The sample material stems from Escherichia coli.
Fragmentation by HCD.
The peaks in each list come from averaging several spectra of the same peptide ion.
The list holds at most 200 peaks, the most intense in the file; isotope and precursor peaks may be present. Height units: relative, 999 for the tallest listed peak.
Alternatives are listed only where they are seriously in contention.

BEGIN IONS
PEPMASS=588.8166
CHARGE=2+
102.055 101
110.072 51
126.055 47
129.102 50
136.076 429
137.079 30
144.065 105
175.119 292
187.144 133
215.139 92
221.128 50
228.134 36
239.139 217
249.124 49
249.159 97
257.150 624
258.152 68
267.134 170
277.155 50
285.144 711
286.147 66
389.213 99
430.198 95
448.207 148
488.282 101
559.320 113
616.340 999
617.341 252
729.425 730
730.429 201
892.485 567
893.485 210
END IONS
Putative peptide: [Acetyl]-ELYLGAVVDR (almost certain)
PTMs: acetylation on the N-terminus
Theoretical neutral mass: 1175.6186 Da
Protein match: Succinate--CoA ligase [ADP-forming] subunit beta (sucC, P0A836)
Location: 107-116
Identified fragments: 102.055 = imm. E, 136.076 = imm. Y, 137.079 = imm. Y M+1, 144.065 = a1, 175.119 = y1, 228.134 = int. GAV, 249.159 = int. LY-CO, 257.150 = a2, 258.152 = a2 M+1, 267.134 = b2-H2O, 277.155 = int. LY, 285.144 = b2, 286.147 = b2 M+1, 389.213 = y3, 430.198 = b3-H2O, 448.207 = b3, 488.282 = y4, 559.320 = y5, 616.340 = y6, 617.341 = y6 M+1, 729.425 = y7, 730.429 = y7 M+1, 892.485 = y8, 893.485 = y8 M+1